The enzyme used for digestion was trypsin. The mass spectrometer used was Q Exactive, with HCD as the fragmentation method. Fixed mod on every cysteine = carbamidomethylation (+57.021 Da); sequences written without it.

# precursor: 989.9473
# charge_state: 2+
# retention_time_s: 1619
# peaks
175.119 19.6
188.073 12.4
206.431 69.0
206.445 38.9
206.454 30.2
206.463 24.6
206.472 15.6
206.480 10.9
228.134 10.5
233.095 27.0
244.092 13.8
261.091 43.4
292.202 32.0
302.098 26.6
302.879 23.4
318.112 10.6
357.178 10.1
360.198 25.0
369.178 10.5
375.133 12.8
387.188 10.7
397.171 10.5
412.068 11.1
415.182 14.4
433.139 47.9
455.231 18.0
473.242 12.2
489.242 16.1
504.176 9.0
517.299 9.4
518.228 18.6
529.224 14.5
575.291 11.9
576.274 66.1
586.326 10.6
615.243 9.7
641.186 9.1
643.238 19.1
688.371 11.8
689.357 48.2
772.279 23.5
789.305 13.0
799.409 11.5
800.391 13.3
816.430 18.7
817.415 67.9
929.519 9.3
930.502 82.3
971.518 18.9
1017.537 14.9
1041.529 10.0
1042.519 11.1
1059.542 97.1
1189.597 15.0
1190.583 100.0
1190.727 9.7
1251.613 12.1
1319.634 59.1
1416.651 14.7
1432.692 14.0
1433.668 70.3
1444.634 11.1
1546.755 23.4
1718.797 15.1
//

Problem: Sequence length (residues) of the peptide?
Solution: Length: 17 residues.

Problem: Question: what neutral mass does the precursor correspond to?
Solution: M = (m/z − 1.00728) × 2 = 1977.880 Da.

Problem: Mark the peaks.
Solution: 175.119 [y1+], 228.134 [int(LN)], 233.095 [a2+], 244.092 [int(NE)], 261.091 [b2+], 302.098 [int(EGD)], 318.112 [b3+], 357.178 [int(LNE)], 360.198 [y3+], 375.133 [int(NEM)], 415.182 [int(EGDL)], 433.139 [b4+], 489.242 [y4+], 504.176 [int(NEME)], 576.274 [y5+], 643.238 [b6-NH3+], 689.357 [y6+], 772.279 [b7-NH3+], 789.305 [b7+], 799.409 [y7-H2O+], 800.391 [y7-NH3+], 817.415 [y7+], 930.502 [y8+], 1041.529 [y9-H2O+], 1042.519 [y9-NH3+], 1059.542 [y9+], 1190.583 [y10+], 1319.634 [y11+], 1416.651 [y12-NH3+], 1433.668 [y12+], 1546.755 [y13+], 1718.797 [y15+]

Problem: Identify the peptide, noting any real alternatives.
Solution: MEGDLNEMEIQLSQ[+0.9840]ANR, probable, 95%

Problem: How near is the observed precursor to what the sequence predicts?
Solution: The calculated m/z is 989.9459, so the error is +1.4 ppm.